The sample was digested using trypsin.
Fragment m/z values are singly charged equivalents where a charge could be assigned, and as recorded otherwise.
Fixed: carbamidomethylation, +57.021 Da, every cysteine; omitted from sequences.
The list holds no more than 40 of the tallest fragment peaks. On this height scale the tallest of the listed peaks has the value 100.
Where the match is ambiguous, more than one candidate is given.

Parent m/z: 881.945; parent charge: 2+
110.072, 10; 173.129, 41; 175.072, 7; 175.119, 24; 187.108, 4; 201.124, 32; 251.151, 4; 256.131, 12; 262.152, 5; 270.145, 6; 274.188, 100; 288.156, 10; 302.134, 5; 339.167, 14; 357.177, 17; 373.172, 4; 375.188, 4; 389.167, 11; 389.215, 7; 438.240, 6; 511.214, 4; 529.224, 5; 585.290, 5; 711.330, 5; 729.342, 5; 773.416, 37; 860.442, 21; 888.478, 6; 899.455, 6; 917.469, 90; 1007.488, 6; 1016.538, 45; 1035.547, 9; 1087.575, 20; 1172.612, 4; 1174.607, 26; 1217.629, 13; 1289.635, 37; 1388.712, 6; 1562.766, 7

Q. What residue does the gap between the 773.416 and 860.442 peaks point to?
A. Spacing 87.026 -> serine (S), residue mass 87.032.

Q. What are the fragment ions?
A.
a2: 173.129
internal-SS: 175.072
y1: 175.119
internal-VS: 187.108
b2: 201.124
b3-H2O: 270.145
y2: 274.188
b3: 288.156
internal-SVD: 302.134
b4-H2O: 357.177
internal-VDSA: 373.172
b4: 375.188
internal-SSVD: 389.167
y3: 389.215
b8-H2O: 729.342
y7: 773.416
y8: 860.442
y9-H2O: 899.455
y9: 917.469
y10: 1016.538
y11: 1087.575
y12: 1174.607
y13: 1289.635
y14: 1388.712
y16: 1562.766

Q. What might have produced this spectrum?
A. TVSSVDSAVGSPSSIDVR [0.99]

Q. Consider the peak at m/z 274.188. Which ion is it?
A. mz=274.188; ion=y2; description=the last 2 residues (VR), charge 1+

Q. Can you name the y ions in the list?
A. y1, y2, y3, y7, y8, y9, y10, y11, y12, y13, y14 and y16.